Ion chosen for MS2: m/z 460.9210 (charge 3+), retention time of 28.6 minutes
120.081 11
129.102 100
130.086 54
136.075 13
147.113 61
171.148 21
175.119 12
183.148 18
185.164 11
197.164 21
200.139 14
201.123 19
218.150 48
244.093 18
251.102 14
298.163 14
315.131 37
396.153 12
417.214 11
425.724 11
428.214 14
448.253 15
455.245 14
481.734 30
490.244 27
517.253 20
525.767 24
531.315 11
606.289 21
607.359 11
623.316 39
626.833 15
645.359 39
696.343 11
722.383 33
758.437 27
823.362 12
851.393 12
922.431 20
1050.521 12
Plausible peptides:
* KVEEHINEAIAK | firm, 99%
PTMs: none
Molecular formula: C60H101N17O20
Mass error: +0.2 ppm
Order not shown by the fragments: V2-E4
Interpreted peaks: y1-H2O = 129.10 | y1-NH3 = 130.09 | y1 = 147.11 | y2-H2O = 200.14 | y2-NH3 = 201.12 | y2 = 218.15 | internal NE = 244.09 | internal NEA = 315.13 | internal EEH = 396.15 | b7-NH3++ = 417.21 | b7++ = 425.72 | internal INEA = 428.21 | y8++ = 448.25 | precursor-NH3+++ = 455.25 | b8-NH3++ = 481.73 | b8++ = 490.24 | b9-NH3++ = 517.25 | b9++ = 525.77 | y5 = 531.32 | b5-NH3 = 606.29 | b5 = 623.32 | y11++ = 626.83 | y6 = 645.36 | y7 = 758.44 | b9 = 1050.52

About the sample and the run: The proteins were cleaved with trypsin. The measurements used Q Exactive HF as the mass spectrometer and HCD for fragmentation.